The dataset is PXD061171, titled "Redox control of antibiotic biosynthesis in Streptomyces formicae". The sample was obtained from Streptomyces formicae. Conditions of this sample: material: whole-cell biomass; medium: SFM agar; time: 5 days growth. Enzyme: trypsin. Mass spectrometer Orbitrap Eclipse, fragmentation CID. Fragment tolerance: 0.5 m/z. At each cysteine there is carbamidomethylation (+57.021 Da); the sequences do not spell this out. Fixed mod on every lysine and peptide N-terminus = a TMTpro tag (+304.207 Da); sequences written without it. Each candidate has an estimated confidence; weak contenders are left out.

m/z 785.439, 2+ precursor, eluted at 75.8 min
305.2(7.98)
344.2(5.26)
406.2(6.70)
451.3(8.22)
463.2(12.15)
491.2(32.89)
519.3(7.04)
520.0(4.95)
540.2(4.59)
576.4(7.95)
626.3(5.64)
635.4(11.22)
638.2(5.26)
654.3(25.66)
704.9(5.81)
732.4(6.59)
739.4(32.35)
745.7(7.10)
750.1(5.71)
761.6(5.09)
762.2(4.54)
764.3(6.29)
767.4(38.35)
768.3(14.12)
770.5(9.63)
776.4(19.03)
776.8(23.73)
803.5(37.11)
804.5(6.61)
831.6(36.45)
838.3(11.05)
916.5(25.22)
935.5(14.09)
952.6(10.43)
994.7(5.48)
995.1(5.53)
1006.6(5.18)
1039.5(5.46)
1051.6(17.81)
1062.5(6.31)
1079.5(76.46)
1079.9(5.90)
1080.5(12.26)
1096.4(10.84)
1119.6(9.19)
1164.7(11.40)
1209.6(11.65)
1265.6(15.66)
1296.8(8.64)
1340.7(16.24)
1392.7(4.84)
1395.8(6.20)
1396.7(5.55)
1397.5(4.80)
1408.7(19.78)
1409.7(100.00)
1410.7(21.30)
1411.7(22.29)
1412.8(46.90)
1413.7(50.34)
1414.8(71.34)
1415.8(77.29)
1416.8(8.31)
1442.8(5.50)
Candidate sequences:
1) WYIANSGISVR (confidence 99%)
Modified residues: only the fixed ones
Elemental formula: C66[13C]7H113N17[15N]2O19
Explained intensity: 38%
Cleavages seen: 10 of 10
Taxon: Streptomyces formicae
Peaks accounted for:
y7 732.4
y8 803.5
y9 916.5
y10 1079.5
y10++ 540.2
b1 491.2
b2 654.3
b3 767.4
b4 838.3
b5 952.6
b6 1039.5
b7 1096.4
b8 1209.6
b9 1296.8
b10 1395.8
y3-NH3 344.2
y10-NH3 1062.5
b5-NH3 935.5
a1 463.2
a2 626.3
a3 739.4
prec-H2O++ 776.4
b3 iso1 768.3
y8 iso1 804.5
b10 iso1 1396.7